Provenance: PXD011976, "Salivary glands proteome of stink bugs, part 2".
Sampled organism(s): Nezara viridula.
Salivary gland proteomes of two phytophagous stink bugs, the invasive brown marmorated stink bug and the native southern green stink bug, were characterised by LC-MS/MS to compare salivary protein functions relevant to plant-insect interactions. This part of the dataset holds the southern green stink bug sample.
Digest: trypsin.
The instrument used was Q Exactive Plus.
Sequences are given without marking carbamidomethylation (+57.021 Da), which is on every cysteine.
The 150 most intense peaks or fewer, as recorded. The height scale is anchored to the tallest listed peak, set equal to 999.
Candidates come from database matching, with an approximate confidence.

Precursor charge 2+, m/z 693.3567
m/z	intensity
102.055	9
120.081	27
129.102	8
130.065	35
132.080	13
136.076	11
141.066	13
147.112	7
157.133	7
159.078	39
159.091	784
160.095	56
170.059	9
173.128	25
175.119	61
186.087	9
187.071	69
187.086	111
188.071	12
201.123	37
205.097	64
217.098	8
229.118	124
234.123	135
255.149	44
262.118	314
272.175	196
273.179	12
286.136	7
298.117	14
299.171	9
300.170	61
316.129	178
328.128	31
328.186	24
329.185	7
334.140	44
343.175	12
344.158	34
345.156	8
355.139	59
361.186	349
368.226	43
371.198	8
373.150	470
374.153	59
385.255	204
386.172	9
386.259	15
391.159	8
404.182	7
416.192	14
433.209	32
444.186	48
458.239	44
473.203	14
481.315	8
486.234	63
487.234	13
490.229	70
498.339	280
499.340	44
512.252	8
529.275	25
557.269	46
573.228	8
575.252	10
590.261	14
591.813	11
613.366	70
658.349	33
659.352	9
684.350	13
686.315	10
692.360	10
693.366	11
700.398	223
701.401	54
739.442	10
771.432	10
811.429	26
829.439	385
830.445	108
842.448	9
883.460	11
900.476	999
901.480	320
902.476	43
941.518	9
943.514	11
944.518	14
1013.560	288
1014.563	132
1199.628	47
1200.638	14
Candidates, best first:
1. GEWIAESDLPIR (confidence 0.99)
PTMs: none
Chemical formula: C62H96N16O20
Matched intensity: 74%
Backbone bonds with an ion: 9 of 11
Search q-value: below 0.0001
Species: Nezara viridula
Order not fixed by the main ion series: G1-E2, P10-I11
Peak assignments: 175.12: y1, 385.26: y3, 498.34: y4, 613.37: y5, 700.40: y6, 829.44: y7, 900.48: y8, 1013.56: y9, 1199.63: y10, 187.07: b2, 373.15: b3, 486.23: b4, 557.27: b5, 686.32: b6, 368.23: y3-NH3, 481.32: y4-NH3, 811.43: y7-H2O, 591.81: y10-NH3++, 355.14: b3-H2O, 159.08: a2, 345.16: a3, 458.24: a4, 529.28: a5, 684.35: precursor-H2O++, 272.18: internal-WI-CO, 298.12: internal-EW-H2O, 300.17: internal-WI, 316.13: internal-EW, 102.06: Imm-E, 159.09: Imm-W, 160.10: Imm-W 13C, 273.18: internal-WI-CO 13C, 374.15: b3 13C, 386.26: y3 13C, 487.23: b4 13C, 499.34: y4 13C, 701.40: y6 13C, 830.45: y7 13C, 901.48: y8 13C, 902.48: y8 13C2, 1014.56: y9 13C, 1200.64: y10 13C
Likely also present: DLVITAIPGEVTR, charge 2, m/z 692.39; its peaks: 229.12: b2, 328.19: b3, 658.35: y6, 771.43: y7, 943.51: y9